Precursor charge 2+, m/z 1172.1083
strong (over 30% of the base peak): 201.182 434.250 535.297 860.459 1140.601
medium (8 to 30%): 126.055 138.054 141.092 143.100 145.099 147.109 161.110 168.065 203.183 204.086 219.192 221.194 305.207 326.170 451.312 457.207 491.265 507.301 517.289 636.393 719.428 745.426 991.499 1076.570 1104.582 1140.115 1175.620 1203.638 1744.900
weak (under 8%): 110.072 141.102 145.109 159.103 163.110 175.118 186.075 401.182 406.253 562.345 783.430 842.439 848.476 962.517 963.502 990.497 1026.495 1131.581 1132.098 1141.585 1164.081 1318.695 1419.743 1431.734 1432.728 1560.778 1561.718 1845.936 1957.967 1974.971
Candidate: [iTRAQ8plex]-ETPLDMIVNNEM[Oxidation]GQK[iTRAQ8plex], 99%
Modified residues: an iTRAQ 8-plex tag on the N-terminus, oxidation on M12 and an iTRAQ 8-plex tag on K15 | Molecular formula: C85[13C]14H167N25[15N]2O33S2 | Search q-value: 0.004 | Peptide ends: one end was not made by the enzyme | Residues whose order the peaks leave open: P3-L4, G13-Q14
Peak annotations:
y1 451.31
y3 636.39
y4 783.43
b1 434.25
b2 535.30
b4 745.43
b5 860.46
b6 991.50
b7 1104.58
b8 1203.64
b10 1431.73
b11 1560.78
y2-NH3 562.35
y4-CH4SO 719.43
y5-CH4SO 848.48
y6-CH4SO 962.52
y8-CH4SO 1175.62
y10-CH4SO 1419.74
y13-CH4SO 1744.90
b2-H2O 517.29
b5-H2O 842.44
a1 406.25
a2 507.30
a6 963.50
int PLD 326.17
int PLDM 457.21
b10 M+1 1432.73

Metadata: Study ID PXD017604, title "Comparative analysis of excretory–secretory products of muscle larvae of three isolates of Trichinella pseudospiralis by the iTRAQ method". Species: Trichinella pseudospiralis. The sample: material: excretory-secretory products of muscle larvae; time: muscle larva stage; isolates mixed: USA, Australia, Russia (2 channels each). enzyme=trypsin. The instrument in this experiment was Q Exactive.